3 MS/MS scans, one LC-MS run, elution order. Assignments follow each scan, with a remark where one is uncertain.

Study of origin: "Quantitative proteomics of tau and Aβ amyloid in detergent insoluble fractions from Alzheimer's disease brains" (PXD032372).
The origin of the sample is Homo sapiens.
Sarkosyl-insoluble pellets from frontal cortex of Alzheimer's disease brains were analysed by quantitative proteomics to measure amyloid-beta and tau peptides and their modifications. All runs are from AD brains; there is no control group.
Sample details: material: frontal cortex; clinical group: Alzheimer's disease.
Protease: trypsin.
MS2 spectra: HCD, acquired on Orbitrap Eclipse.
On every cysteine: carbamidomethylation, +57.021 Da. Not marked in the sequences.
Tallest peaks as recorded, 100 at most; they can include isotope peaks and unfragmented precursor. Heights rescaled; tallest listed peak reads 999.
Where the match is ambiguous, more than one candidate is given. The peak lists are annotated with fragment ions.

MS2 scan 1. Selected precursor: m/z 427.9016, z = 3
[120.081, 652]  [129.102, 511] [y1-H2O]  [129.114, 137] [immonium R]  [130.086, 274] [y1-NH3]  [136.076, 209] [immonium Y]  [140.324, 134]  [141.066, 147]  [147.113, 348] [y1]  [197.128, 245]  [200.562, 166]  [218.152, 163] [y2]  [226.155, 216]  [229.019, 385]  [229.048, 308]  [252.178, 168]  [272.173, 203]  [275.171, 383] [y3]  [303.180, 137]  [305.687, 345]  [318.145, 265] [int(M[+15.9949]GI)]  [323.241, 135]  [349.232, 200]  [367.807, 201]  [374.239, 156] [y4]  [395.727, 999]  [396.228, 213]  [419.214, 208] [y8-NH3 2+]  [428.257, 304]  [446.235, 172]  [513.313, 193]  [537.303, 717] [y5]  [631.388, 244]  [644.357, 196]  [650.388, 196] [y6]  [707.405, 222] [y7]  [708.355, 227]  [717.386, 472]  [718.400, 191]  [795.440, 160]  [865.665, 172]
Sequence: AVTRM[+15.9949]GIYVGAK, probability 0.90
Mods: oxidation on M5
Theoretical neutral mass: 1280.6911 Da
Bond coverage: 7 of 11
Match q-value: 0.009
From protein: ATP-dependent 6-phosphofructokinase, liver type (PFKL, P17858)
Precursor neutral mass: 1280.683 Da

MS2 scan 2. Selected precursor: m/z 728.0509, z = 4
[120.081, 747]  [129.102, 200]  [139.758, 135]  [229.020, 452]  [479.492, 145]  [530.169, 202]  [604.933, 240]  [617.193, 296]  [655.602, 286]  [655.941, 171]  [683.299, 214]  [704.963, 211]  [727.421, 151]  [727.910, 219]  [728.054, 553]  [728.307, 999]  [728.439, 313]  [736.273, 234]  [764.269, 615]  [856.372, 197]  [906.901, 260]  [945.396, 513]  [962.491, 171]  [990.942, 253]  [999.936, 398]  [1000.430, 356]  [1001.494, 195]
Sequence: no confident match
Precursor neutral mass: 2908.174 Da

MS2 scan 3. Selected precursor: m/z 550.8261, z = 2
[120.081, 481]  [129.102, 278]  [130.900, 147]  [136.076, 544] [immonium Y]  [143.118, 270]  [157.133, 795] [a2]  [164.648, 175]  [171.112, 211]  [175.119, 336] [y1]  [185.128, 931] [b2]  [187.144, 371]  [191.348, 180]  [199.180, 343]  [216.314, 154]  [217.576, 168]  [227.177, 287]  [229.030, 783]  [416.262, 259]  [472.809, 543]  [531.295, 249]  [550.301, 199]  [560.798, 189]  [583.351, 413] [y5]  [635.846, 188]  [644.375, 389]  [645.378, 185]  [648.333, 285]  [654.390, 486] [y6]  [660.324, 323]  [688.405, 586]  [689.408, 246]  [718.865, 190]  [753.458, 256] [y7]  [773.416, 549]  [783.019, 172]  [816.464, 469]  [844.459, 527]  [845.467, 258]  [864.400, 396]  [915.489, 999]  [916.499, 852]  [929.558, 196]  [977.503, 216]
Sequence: LAYVAPTIPR, probability 0.90
Mods: none
Theoretical neutral mass: 1099.6390 Da
Bond coverage: 5 of 9
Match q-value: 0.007
From protein: Protein phosphatase 1 regulatory subunit 12A (PPP1R12A, O14974)
Precursor neutral mass: 1099.638 Da